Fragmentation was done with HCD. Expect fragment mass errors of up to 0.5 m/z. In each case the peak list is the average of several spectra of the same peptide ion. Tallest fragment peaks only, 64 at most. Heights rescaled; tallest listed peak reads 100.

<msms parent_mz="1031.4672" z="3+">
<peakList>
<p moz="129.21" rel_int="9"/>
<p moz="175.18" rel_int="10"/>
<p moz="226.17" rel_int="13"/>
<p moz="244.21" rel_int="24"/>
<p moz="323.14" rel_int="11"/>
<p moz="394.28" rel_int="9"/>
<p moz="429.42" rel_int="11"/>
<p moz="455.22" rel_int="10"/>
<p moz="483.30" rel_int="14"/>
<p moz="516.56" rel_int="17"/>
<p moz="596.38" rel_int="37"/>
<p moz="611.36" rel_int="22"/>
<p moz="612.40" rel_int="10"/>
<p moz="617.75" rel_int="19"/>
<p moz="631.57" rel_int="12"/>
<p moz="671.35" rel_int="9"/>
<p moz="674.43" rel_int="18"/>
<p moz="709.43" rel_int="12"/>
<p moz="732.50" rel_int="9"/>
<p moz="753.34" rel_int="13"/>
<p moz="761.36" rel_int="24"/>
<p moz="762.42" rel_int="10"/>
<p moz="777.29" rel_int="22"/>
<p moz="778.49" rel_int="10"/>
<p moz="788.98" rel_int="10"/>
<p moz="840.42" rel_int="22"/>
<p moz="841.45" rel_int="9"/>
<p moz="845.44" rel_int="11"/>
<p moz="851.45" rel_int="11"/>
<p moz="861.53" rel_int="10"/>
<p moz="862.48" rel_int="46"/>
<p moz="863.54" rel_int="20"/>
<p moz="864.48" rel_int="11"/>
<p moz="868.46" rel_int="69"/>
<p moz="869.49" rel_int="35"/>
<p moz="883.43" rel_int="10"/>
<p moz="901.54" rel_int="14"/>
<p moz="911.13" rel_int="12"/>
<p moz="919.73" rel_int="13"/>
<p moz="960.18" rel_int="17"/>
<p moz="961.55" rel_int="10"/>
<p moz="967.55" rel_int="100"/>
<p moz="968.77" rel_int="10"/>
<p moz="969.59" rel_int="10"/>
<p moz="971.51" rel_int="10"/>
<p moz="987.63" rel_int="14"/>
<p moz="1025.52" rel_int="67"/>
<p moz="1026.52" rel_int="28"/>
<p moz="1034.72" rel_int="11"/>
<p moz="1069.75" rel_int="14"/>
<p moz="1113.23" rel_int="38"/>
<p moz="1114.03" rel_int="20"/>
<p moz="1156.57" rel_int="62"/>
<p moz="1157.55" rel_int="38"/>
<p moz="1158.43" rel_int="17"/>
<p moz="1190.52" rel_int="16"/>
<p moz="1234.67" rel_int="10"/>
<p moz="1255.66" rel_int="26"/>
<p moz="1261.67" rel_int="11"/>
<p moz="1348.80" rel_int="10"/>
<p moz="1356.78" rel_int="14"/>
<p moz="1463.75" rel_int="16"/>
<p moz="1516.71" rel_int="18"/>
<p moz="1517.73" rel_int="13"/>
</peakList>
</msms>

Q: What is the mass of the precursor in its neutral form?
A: 3091.380 Da, found by subtracting 1.00728 from the m/z and multiplying the difference by 3.

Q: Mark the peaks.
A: y2 +PK = 244.21, y4 +GQ = 429.42, y7 +GTS = 674.43, y8 +S = 761.36, y9 +T = 862.48, y10 +Y = 1025.52, y11 +M = 1156.57, y12 +V = 1255.66, y13 +T = 1356.78, y14 +C[Carbamidomethyl] = 1516.71, y21++ = 1113.23, b4 = 483.30, b5 +Q = 611.36, b7 +PC[Carbamidomethyl] = 868.46, b10 +PPQ = 1190.52, b11 +A = 1261.67, b11++ = 631.57, b12 +S = 1348.80, b13 +D = 1463.75, b13++ = 732.50, b14++ +I = 788.98, b16++ +C[Carbamidomethyl]T = 919.73, b18++ +VM = 1034.72, y1-H2O = 129.21, y2-H2O = 226.17, y9-NH3 = 845.44, b7-NH3 = 851.45, b17-H2O++ = 960.18, a7 = 840.42, b5 isotope = 612.40, y8 isotope = 762.42, y9 isotope = 863.54, b7 isotope = 869.49, y10 isotope = 1026.52, y11 isotope = 1157.55, y14 isotope = 1517.73

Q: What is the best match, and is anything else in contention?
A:
  DNPRQPC[Carbamidomethyl]PPQASDIC[Carbamidomethyl]TVMYTSGTSGQPK	confident